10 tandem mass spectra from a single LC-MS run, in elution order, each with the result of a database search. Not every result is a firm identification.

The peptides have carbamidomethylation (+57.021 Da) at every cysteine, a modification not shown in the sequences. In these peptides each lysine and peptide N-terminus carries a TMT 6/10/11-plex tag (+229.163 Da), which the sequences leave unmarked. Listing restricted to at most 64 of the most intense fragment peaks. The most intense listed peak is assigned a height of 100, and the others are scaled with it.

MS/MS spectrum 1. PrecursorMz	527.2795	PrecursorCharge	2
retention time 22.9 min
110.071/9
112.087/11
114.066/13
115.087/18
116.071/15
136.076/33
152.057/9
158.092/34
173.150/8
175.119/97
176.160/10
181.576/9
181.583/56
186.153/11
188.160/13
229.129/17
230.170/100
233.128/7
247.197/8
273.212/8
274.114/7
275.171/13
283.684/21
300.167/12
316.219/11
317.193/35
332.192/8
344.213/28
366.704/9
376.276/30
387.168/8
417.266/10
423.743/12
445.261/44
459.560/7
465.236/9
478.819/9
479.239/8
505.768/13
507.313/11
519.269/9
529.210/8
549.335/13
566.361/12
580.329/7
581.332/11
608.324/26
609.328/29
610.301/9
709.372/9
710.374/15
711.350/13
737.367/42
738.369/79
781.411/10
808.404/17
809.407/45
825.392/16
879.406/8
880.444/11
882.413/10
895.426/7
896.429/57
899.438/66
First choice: NTYEAAR
Match confidence: 99%
Peak assignments:
| m/z | ion |
|---|---|
| 112.087 | imm R-NH3 |
| 136.076 | imm Y |
| 158.092 | y1-NH3 |
| 175.119 | y1 |
| 229.129 | y2-NH3 |
| 230.170 | whole tag |
| 300.167 | y3-NH3 |
| 316.219 | a1 |
| 317.193 | y3 |
| 344.213 | b1 |
| 417.266 | a2 |
| 445.261 | b2 |
| 580.329 | a3 |
| 608.324 | b3 |
| 709.372 | a4 |
| 737.367 | b4 |
| 808.404 | b5 |

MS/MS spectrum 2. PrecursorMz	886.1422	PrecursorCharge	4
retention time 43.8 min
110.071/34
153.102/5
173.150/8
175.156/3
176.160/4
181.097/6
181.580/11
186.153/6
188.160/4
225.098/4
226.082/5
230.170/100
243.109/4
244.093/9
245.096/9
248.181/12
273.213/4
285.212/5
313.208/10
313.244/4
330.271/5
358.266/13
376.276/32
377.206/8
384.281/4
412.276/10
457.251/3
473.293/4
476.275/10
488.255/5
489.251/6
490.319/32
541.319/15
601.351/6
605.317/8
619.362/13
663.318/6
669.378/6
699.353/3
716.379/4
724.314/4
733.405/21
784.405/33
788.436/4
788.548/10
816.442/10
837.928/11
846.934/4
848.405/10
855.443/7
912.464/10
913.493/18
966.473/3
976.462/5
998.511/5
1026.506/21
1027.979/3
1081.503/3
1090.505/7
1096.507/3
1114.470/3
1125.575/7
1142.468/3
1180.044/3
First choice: M(+15.99)VEQDAGNVHSNNRDQNS(+79.97)NEPM(+15.99)NENK
Match confidence: 45%
Alternative assignments: M(+15.99)VEQDAGNVHS(+79.97)NNRDQNSNEPM(+15.99)NENK (45%)
The peaks do not settle the modification site.
Peak assignments (first sequence):
| m/z | ion |
|---|---|
| 110.071 | imm H |
| 230.170 | whole tag |
| 243.109 | internal-AGN |
| 244.093 | internal-DAG |
| 358.266 | y1-H2O |
| 376.276 | y1 |
| 377.206 | b1 |
| 412.276 | b2-CH4SO |
| 457.251 | y6-CH4SO++ |
| 473.293 | y2-NH3 |
| 476.275 | b2 |
| 489.251 | y6++ |
| 490.319 | y2 |
| 541.319 | b3-CH4SO |
| 601.351 | y3-H2O |
| 605.317 | b3 |
| 619.362 | y3 |
| 669.378 | b4-CH4SO |
| 716.379 | y4-NH3 |
| 733.405 | y4 |
| 784.405 | b5-CH4SO |
| 816.442 | y5-CH4SO |
| 848.405 | b5 |
| 855.443 | b6-CH4SO |
| 912.464 | b7-CH4SO |
| 913.493 | y6-CH4SO |
| 976.462 | b7 |
| 1026.506 | b8-CH4SO |
| 1090.505 | b8 |
| 1125.575 | b9-CH4SO |

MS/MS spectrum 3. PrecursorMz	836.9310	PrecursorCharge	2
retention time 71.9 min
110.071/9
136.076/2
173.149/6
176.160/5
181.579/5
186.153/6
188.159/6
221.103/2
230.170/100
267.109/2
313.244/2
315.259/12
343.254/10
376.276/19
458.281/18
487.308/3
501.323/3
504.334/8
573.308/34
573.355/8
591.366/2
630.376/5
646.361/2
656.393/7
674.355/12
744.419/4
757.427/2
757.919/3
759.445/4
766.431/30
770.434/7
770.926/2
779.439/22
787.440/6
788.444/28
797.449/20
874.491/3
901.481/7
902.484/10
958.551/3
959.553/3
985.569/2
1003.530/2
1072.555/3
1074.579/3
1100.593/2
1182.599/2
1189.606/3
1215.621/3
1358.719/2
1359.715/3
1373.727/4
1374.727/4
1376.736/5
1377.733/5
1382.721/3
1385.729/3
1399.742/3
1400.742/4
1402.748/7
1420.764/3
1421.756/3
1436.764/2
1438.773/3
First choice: IDDTLNT(+79.97)SQK
Match confidence: 70%
Alternative assignments: IDDTLNTS(+79.97)QK (25%)
The peaks do not settle the modification site.
Peak assignments (first sequence):
| m/z | ion |
|---|---|
| 230.170 | whole tag |
| 315.259 | a1 |
| 343.254 | b1 |
| 376.276 | y1 |
| 458.281 | b2 |
| 487.308 | y2-NH3 |
| 504.334 | y2 |
| 573.308 | b3 |
| 573.355 | y3-H2O |
| 591.366 | y3 |
| 646.361 | a4 |
| 674.355 | b4 |
| 759.445 | a5 |
| 787.440 | b5 |
| 788.444 | y5-H3PO4 |
| 901.481 | b6 |

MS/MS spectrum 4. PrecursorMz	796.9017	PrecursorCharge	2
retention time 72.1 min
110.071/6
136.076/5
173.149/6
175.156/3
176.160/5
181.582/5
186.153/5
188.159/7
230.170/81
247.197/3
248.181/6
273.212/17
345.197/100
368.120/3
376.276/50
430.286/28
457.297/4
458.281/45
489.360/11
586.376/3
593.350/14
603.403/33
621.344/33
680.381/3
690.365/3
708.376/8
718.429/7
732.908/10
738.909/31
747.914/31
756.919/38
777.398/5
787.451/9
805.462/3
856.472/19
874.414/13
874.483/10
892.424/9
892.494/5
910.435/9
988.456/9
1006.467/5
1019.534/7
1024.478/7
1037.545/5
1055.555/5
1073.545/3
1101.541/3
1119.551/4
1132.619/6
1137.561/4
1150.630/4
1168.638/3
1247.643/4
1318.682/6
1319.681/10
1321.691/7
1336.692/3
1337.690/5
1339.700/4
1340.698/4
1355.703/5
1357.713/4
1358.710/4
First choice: DIYSS(+79.97)DNIK
Match confidence: 90%
Alternative assignments: DIYS(+79.97)SDNIK (10%)
The peaks do not settle the modification site.
Peak assignments (first sequence):
| m/z | ion |
|---|---|
| 136.076 | imm Y |
| 230.170 | whole tag |
| 345.197 | b1 |
| 376.276 | y1 |
| 430.286 | a2 |
| 458.281 | b2 |
| 489.360 | y2 |
| 586.376 | y3-NH3 |
| 593.350 | a3 |
| 603.403 | y3 |
| 621.344 | b3 |
| 680.381 | a4 |
| 690.365 | b4-H2O |
| 708.376 | b4 |
| 718.429 | y4 |
| 747.914 | p-H3PO4++ |
| 777.398 | b5-H3PO4 |
| 787.451 | y5-H3PO4 |
| 874.483 | y6-H3PO4 |
| 892.424 | b6-H3PO4 |
| 1006.467 | b7-H3PO4 |
| 1037.545 | y7-H3PO4 |
| 1119.551 | b8-H3PO4 |
| 1150.630 | y8-H3PO4 |

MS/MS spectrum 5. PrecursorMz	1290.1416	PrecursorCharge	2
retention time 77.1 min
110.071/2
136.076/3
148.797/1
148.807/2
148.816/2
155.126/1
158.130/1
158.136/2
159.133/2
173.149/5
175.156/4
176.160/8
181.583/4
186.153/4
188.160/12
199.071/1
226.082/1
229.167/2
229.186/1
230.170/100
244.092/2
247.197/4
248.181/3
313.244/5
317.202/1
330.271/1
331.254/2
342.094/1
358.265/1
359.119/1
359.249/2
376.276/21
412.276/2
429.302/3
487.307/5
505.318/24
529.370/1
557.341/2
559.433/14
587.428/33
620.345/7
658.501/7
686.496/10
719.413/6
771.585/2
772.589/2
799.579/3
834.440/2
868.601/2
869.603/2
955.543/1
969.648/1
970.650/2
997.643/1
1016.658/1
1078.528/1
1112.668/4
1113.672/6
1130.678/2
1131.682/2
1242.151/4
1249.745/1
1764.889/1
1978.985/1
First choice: KVISEDY(+79.97)ENEDVDEK
Match confidence: 80%
Alternative assignments: KVIS(+79.97)EDYENEDVDEK (15%)
The peaks do not settle the modification site.
Peak assignments (first sequence):
| m/z | ion |
|---|---|
| 136.076 | imm Y |
| 226.082 | internal-EN-H2O |
| 230.170 | whole tag |
| 244.092 | internal-EN |
| 358.265 | y1-H2O |
| 359.119 | internal-NED |
| 359.249 | y1-NH3 |
| 376.276 | y1 |
| 487.307 | y2-H2O |
| 505.318 | y2 |
| 559.433 | a1 |
| 587.428 | b1 |
| 620.345 | y3 |
| 658.501 | a2 |
| 686.496 | b2 |
| 719.413 | y4 |
| 771.585 | a3 |
| 799.579 | b3 |
| 834.440 | y5 |
| 868.601 | b4-H2O |
| 869.603 | b4-H2O isotope |
| 997.643 | b5-H2O |
| 1112.668 | b6-H2O |
| 1130.678 | b6 |

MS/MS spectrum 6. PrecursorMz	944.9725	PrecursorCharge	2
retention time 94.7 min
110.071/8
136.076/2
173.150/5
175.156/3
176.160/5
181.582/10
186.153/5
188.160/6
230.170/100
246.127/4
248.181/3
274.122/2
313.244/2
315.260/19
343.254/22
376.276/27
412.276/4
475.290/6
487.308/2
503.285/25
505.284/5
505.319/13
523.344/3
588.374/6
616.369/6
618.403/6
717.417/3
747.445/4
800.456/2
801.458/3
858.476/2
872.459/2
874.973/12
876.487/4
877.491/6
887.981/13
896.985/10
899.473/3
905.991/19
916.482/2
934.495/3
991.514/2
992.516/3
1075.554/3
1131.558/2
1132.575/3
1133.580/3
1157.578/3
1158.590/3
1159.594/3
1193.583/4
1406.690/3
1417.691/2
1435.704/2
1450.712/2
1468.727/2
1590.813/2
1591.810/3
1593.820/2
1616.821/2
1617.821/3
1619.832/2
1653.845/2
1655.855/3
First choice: ICITT(+79.97)DEEIEK
Match confidence: 95%
Peak assignments:
| m/z | ion |
|---|---|
| 230.170 | whole tag |
| 315.260 | a1 |
| 343.254 | b1 |
| 376.276 | y1 |
| 475.290 | a2 |
| 487.308 | y2-H2O |
| 503.285 | b2 |
| 505.319 | y2 |
| 588.374 | a3 |
| 616.369 | b3 |
| 618.403 | y3 |
| 717.417 | b4 |
| 747.445 | y4 |
| 800.456 | b5-H3PO4 |
| 858.476 | y5-H2O |
| 876.487 | y5 |
| 991.514 | y6 |

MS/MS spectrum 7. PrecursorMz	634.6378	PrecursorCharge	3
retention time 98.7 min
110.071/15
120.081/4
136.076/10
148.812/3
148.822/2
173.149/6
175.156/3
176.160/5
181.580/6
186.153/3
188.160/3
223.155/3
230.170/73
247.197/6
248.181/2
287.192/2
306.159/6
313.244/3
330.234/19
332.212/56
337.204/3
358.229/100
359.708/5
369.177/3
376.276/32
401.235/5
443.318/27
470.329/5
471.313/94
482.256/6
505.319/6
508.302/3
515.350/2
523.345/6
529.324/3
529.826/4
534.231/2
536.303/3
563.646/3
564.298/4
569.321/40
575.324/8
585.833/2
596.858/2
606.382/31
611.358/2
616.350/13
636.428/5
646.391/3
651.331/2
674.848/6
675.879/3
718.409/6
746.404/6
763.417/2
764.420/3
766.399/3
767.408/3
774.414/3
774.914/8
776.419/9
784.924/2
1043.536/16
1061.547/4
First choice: GNYS(+79.97)IIS(+79.97)DMRK
Match confidence: 99%
Peak assignments:
| m/z | ion |
|---|---|
| 136.076 | imm Y |
| 230.170 | whole tag |
| 287.192 | b1 |
| 332.212 | y3++ |
| 376.276 | y1 |
| 401.235 | b2 |
| 515.350 | y2-NH3 |
| 536.303 | a3 |
| 564.298 | b3 |
| 646.391 | y3-NH3 |
| 746.404 | b5-H3PO4 |

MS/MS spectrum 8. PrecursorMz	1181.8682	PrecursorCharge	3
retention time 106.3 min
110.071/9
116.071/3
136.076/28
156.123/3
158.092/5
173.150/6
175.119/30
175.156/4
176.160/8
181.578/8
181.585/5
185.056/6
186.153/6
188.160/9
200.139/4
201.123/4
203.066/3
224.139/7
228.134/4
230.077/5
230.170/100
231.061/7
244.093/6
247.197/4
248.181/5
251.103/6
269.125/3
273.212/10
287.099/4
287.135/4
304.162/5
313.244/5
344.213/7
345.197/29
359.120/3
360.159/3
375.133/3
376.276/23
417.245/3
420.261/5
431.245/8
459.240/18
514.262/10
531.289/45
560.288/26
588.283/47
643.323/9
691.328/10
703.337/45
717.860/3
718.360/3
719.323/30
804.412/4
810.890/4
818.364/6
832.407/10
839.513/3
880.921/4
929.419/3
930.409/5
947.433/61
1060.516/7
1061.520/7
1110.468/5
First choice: DNEMLDITS(+79.97)VGANDEYKYEDGDNLER
Match confidence: 55%
Alternative assignments: DNEMLDIT(+79.97)SVGANDEYKYEDGDNLER (35%); DNEMLDITSVGANDEY(+79.97)KYEDGDNLER (5%)
The peaks do not settle the modification site.
Peak assignments (first sequence):
| m/z | ion |
|---|---|
| 136.076 | imm Y |
| 158.092 | y1-NH3 |
| 175.119 | y1 |
| 200.139 | internal-NL-CO |
| 228.134 | internal-NL |
| 230.077 | internal-ND |
| 230.170 | whole tag |
| 244.093 | internal-NE |
| 287.099 | internal-GDN |
| 287.135 | y2-NH3 |
| 304.162 | y2 |
| 345.197 | b1 |
| 359.120 | internal-NDE |
| 360.159 | internal-MLD |
| 375.133 | internal-NEM |
| 417.245 | y3 |
| 431.245 | a2 |
| 459.240 | b2 |
| 514.262 | y4-NH3 |
| 531.289 | y4 |
| 560.288 | a3 |
| 588.283 | b3 |
| 691.328 | a4 |
| 703.337 | y6 |
| 719.323 | b4 |
| 804.412 | a5 |
| 818.364 | y7 |
| 832.407 | b5 |
| 929.419 | b6-H2O |
| 930.409 | b6-NH3 |
| 947.433 | b6 |
| 1060.516 | b7 |
| 1061.520 | b7 isotope |
| 1110.468 | y9 |

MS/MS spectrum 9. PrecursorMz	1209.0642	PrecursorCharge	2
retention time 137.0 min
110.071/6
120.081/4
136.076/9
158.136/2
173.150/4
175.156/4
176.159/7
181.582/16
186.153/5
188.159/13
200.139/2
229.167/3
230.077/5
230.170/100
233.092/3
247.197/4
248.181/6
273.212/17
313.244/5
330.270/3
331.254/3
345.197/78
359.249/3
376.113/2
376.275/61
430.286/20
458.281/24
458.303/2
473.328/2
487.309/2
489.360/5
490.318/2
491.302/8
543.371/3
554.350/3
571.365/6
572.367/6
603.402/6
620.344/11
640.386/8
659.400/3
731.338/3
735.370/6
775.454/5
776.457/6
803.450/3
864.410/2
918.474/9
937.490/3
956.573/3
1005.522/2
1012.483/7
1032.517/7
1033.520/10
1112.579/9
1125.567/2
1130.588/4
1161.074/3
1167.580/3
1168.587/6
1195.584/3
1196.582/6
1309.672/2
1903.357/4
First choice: DIIS(+79.97)YDNYIFEDEDK
Match confidence: 99%
Peak assignments:
| m/z | ion |
|---|---|
| 120.081 | imm F |
| 136.076 | imm Y |
| 230.077 | internal-DN |
| 230.170 | whole tag |
| 345.197 | b1 |
| 359.249 | y1-NH3 |
| 376.275 | y1 |
| 430.286 | a2 |
| 458.281 | b2 |
| 491.302 | y2 |
| 543.371 | a3 |
| 571.365 | b3 |
| 620.344 | y3 |
| 640.386 | b4-H3PO4 |
| 735.370 | y4 |
| 803.450 | b5-H3PO4 |
| 864.410 | y5 |
| 918.474 | b6-H3PO4 |
| 1032.517 | b7-H3PO4 |
| 1195.584 | b8-H3PO4 |

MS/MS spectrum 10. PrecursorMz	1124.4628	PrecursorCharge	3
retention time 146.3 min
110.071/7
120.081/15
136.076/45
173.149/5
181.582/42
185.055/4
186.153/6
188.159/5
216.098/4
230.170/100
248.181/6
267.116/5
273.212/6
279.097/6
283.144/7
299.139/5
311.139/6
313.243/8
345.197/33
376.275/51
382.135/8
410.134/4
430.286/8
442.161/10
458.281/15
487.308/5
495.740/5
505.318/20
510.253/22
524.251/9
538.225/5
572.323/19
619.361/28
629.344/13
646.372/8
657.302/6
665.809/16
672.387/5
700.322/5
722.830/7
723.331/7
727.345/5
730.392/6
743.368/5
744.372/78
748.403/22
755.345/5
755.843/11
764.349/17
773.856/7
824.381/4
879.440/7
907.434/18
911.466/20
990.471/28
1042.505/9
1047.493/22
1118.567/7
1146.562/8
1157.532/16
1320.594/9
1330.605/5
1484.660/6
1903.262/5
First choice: DINGDYT(+79.97)GVS(+79.97)DNTFYYDMYENEK
Match confidence: 45%
Alternative assignments: DINGDYT(+79.97)GVSDNT(+79.97)FYYDMYENEK (30%); DINGDYT(+79.97)GVSDNTFY(+79.97)YDMYENEK (20%)
The peaks do not settle the modification site.
Peak assignments (first sequence):
| m/z | ion |
|---|---|
| 120.081 | imm F |
| 136.076 | imm Y |
| 216.098 | internal-NT |
| 230.170 | whole tag |
| 279.097 | internal-DY |
| 283.144 | internal-FY-CO |
| 311.139 | internal-FY |
| 345.197 | b1 |
| 376.275 | y1 |
| 410.134 | internal-YDM |
| 430.286 | a2 |
| 442.161 | internal-YYD |
| 458.281 | b2 |
| 487.308 | y2-H2O |
| 505.318 | y2 |
| 572.323 | b3 |
| 619.361 | y3 |
| 629.344 | b4 |
| 727.345 | b5-NH3 |
| 730.392 | y4-H2O |
| 744.372 | b5 |
| 748.403 | y4 |
| 879.440 | a6 |
| 907.434 | b6 |
| 911.466 | y5 |
| 990.471 | b7-H3PO4 |
| 1042.505 | y6 |
| 1047.493 | b8-H3PO4 |
| 1146.562 | b9-H3PO4 |
| 1157.532 | y7 |
| 1320.594 | y8 |

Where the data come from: This one is from Plasmodium falciparum 3D7. Experimental condition: strain: 3D7 DiCre PP7-HA:loxP; material: schizonts (saponin-lysed parasite pellet); medium: RPMI 1640 with Albumax II in human erythrocytes; extract: SMOAC phosphopeptide enrichment, basic reversed-phase fractionation; tmt channels: vehicle (DMSO) vs rapamycin-induced PP7 disruption, 5 each; fraction: fraction 4. Cleaved with trypsin. MS instrument: Orbitrap Eclipse | fragmentation: HCD.